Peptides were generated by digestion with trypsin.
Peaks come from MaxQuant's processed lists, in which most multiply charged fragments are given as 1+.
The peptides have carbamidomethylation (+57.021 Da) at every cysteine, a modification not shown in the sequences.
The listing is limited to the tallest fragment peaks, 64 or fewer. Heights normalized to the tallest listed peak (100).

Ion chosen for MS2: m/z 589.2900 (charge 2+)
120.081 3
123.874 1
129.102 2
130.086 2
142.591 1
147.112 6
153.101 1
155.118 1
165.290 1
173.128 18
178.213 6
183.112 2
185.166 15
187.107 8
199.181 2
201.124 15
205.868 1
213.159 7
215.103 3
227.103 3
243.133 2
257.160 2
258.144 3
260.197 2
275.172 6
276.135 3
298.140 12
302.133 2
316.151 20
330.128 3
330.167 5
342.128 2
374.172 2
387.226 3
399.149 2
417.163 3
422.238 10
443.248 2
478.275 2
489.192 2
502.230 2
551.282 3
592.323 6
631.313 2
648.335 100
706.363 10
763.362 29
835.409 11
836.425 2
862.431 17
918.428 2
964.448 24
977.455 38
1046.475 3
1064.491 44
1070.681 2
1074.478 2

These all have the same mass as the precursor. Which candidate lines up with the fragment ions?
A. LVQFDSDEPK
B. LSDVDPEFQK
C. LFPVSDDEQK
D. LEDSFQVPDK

B (LSDVDPEFQK). b and y ions with a match: 3 for A, 11 for B, 3 for C and 3 for D.

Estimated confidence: 0.99
Annotated peaks:
147.11  y1
275.17  y2
422.24  y3
551.28  y4
648.34  y5
763.36  y6
862.43  y7
977.46  y8
1064.49  y9
201.12  b2
316.15  b3
129.10  y1-H2O
130.09  y1-NH3
257.16  y2-H2O
258.14  y2-NH3
631.31  y5-NH3
1046.48  y9-H2O
183.11  b2-H2O
298.14  b3-H2O
173.13  a2
187.11  DV-CO internal
215.10  DV internal
227.10  PE internal
276.14  FQ internal
302.13  SDV internal
330.13  DVD internal
342.13  DPE internal
374.17  PEF internal
417.16  SDVD internal
502.23  PEFQ internal
120.08  imm(F)